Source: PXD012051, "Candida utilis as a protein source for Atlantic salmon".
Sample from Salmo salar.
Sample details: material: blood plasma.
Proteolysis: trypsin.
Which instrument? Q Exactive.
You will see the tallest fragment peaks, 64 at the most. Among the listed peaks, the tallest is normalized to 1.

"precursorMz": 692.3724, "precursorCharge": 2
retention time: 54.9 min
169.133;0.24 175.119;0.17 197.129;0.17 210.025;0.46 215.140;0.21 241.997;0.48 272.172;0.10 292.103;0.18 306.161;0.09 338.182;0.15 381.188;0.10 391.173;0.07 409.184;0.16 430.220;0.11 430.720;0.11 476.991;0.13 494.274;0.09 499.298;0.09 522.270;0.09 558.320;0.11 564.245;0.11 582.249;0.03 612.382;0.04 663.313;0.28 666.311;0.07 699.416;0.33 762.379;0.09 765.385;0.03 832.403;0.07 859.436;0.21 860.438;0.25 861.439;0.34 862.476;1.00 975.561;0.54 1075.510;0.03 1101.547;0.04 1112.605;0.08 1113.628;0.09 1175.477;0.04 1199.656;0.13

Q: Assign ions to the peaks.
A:
y_1	175.119
y_2	272.172
int SHL	338.182
a_4	381.188
b_4-H2O	391.173
b_4	409.184
a_5	494.274
y_4	499.298
b_5	522.270
y_5	612.382
y_6	699.416
y_7	862.476
y_8	975.561
y_10	1199.656

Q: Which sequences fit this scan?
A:
#1 SPSHLYSIINPR: 0.99

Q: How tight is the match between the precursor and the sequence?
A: The deviation from the calculated m/z of 692.3726 is -0.3 ppm.

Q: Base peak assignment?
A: mz=862.476; ion=y_7; description=the last 7 residues (YSIINPR), charge 1+

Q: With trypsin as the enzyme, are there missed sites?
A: No site was missed.